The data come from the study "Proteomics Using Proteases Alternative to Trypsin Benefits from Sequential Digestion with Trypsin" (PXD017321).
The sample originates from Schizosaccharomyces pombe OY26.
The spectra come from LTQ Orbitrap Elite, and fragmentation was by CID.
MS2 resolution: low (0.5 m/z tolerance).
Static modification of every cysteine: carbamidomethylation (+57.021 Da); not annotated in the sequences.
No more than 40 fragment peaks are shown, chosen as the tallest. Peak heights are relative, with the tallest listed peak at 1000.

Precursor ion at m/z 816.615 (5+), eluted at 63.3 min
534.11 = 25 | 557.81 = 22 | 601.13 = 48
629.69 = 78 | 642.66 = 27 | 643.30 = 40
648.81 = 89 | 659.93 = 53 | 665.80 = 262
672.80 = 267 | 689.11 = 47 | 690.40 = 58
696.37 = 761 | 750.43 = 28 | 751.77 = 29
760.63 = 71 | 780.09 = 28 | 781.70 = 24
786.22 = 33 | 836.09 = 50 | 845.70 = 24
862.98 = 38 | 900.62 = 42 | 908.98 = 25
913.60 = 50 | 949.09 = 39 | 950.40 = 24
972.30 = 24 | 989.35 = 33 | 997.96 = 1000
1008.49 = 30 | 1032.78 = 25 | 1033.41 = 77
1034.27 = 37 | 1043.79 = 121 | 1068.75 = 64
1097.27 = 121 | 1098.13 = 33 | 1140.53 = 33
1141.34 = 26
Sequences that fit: {"DKKNAKKAGTTNASIAAESGAAPATESQTAESFKKLNLDD": "fairly high"}
Modifications: none
Calculated monoisotopic mass: 4078.0455 Da
Bond coverage: 5 of 39
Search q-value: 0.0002
Protein: Tyrosine--tRNA ligase, cytoplasmic (tys1, O14055)
Location: 362-401
Measured neutral mass: 4078.039 Da
Peak labels: 997.96 y18++, 696.37 b22+++, 672.80 b21+++, 1097.27 y21++, 1043.79 b22++, 648.81 b20+++, 1068.75 y20++, 1140.53 y22++